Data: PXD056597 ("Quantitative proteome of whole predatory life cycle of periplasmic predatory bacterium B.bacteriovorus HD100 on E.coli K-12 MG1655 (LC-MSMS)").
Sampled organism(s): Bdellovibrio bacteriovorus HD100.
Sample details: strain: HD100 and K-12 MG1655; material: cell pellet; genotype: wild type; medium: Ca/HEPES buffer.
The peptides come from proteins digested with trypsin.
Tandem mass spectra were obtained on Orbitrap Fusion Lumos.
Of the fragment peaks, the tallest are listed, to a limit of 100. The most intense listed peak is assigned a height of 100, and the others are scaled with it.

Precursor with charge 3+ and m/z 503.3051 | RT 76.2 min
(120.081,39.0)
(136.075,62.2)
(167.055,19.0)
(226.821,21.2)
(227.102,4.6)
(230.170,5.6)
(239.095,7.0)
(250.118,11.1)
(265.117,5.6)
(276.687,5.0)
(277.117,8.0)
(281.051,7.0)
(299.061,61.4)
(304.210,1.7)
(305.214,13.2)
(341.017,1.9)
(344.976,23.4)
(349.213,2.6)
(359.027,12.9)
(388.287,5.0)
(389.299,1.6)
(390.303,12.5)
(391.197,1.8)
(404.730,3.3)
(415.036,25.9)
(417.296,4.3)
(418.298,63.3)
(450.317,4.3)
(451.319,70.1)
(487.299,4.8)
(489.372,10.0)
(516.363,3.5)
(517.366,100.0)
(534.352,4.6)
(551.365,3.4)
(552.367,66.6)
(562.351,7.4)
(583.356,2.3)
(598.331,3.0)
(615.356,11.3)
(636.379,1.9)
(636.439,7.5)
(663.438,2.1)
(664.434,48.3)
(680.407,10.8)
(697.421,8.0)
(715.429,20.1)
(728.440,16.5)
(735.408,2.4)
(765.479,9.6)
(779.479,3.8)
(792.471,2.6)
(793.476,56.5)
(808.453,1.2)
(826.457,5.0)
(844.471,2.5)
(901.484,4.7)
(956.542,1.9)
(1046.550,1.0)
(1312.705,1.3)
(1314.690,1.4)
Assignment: [TMTpro]-LVFEYTK[TMTpro] (near certain)
PTMs: a TMTpro tag on the N-terminus and a TMTpro tag on K7 | Monoisotopic mass: 1506.8943 Da | Precursor mass error: -0.6 ppm | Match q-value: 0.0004 | Protein: Ribosome maturation factor RimP (rimP, Q6MMS8) | Residues: 164-170 | Order not shown by the fragments: none
Assigned peaks:
mz,ion
517.366,b2
451.319,y1
552.367,y2
418.298,b1
136.075,imm(Y)
793.476,b4
664.434,b3
120.081,imm(F)
715.429,y3
305.214,intact tag
390.303,a1
489.372,a2
765.479,a4
277.117,FE internal
697.421,y3-H2O
636.439,a3
265.117,YT internal
276.687,y2²⁺
826.457,y4-H2O
534.352,y2-H2O
349.213,y3-H2O²⁺
844.471,y4
956.542,b5